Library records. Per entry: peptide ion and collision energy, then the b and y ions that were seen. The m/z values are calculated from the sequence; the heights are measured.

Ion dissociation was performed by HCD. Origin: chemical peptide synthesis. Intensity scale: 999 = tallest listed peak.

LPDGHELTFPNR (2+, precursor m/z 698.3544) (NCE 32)
175.119 140 y1
211.144 53 b2
289.162 22 y2
326.171 50 b3
383.193 34 b4
386.215 323 y3
507.262 192 y8^2
520.251 98 b5
533.283 233 y4
535.773 227 y9^2
593.286 126 y10^2
634.331 376 y5
641.812 999 y11^2
649.294 183 b6
747.415 485 y6
762.378 55 b7
863.426 28 b8
876.457 518 y7
1010.494 53 b9
1013.516 112 y8
1070.538 199 y9
1185.565 285 y10
1282.617 82 y11

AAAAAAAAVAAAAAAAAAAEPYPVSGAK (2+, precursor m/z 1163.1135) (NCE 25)
147.113 59 y1
275.171 129 y3
285.156 42 b4
356.193 88 b5
362.203 329 y4
427.230 201 b6
498.267 324 b7
558.325 594 y6
569.304 439 b8
668.373 660 b9
739.410 666 b10
810.447 770 b11
818.441 999 y8
881.484 855 b12
947.483 718 y9
952.521 912 b13
1018.520 752 y10
1023.558 728 b14
1089.557 765 y11
1094.595 597 b15
1160.595 663 y12
1165.632 451 b16
1231.632 665 y13
1236.670 318 b17
1302.669 563 y14
1307.707 192 b18
1373.706 453 y15
1378.744 66 b19
1444.743 332 y16
1507.786 61 b20
1515.780 240 y17
1586.817 208 y18
1657.854 260 y19
1756.923 82 y20

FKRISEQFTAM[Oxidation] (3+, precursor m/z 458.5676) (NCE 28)
166.053 999 y1
237.090 130 y2
381.219 24 b6^2
445.248 104 b7^2
518.782 123 b8^2
569.306 189 b9^2
604.825 363 b10^2
761.430 35 b6
889.489 45 b7

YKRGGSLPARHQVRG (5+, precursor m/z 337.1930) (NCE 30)
230.137 9 y4^2
232.140 61 y2
281.658 10 b5^2
298.667 49 y5^2
307.511 108 y8^3
325.174 75 b6^2
331.209 74 y3
345.205 26 y9^3
362.877 15 b10^3
376.717 69 y6^2
381.716 29 b7^2
412.230 395 y12^3
412.236 395 y7^2
451.250 56 b12^3
459.267 103 y4
460.762 999 y8^2
517.304 13 y9^2
543.812 15 b10^2
562.310 22 b5
596.326 96 y5
649.342 25 b6

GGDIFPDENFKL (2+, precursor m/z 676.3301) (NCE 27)
115.050 10 b2
132.102 5 y1
230.077 187 b3
260.197 48 y2
343.161 218 b4
407.265 13 y3
431.719 50 y7^2
490.230 162 b5
505.253 78 y8^2
521.308 25 y4
561.795 2 y9^2
610.783 1 b11^2
650.351 40 y5
765.378 35 y6
831.352 4 b8
862.430 999 y7
945.395 4 b9
1009.499 472 y8
1092.463 10 b10
1122.583 18 y9
1237.610 2 y10

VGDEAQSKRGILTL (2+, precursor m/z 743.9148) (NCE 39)
132.102 173 y1
157.097 349 b2
233.150 598 y2
272.124 999 b3
346.234 22 y3
401.167 198 b4
472.204 98 b5
486.249 26 b9^2
514.760 60 b10^2
543.835 68 y10^2
571.302 84 b11^2
600.262 16 b6
608.356 108 y11^2
627.844 25 b12^2
665.870 32 y12^2
672.440 215 y6
678.367 24 b13^2
694.381 89 y13^2
800.535 206 y7
815.389 20 b8
887.567 697 y8
971.490 38 b9
1015.626 536 y9
1028.512 73 b10
1086.663 525 y10
1141.596 75 b11
1215.706 125 y11
1254.680 36 b12
1330.733 73 y12
1387.754 160 y13

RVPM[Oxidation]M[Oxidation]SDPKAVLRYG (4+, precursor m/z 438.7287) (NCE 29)
177.118 75 b3^2
239.103 12 y2
250.636 167 b4^2
256.177 489 b2
324.154 60 b5^2
353.230 12 b3
367.670 19 b6^2
395.204 27 y3
403.748 143 y7^2
452.274 999 y8^2
499.579 9 y13^3
500.265 213 b4
508.288 170 y4
509.788 16 y9^2
553.304 67 y10^2
607.356 130 y5
626.821 105 y11^2
647.300 12 b5
678.393 497 y6
700.339 12 y12^2
806.488 95 y7
849.359 10 b7
903.541 27 y8

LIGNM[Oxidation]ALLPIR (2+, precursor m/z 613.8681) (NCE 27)
175.119 100 y1
227.175 352 b2
284.197 57 b3
288.203 19 y2
385.256 999 y3
398.240 44 b4
415.252 111 y7^2
472.273 62 y8^2
498.340 480 y4
500.784 89 y9^2
545.275 50 b5
557.326 230 y10^2
611.424 277 y5
616.312 113 b6
682.461 320 y6
729.396 77 b7
829.496 96 y7
842.480 43 b8
939.533 3 b9
943.539 46 y8
1000.561 647 y9
1052.617 5 b10
1113.645 14 y10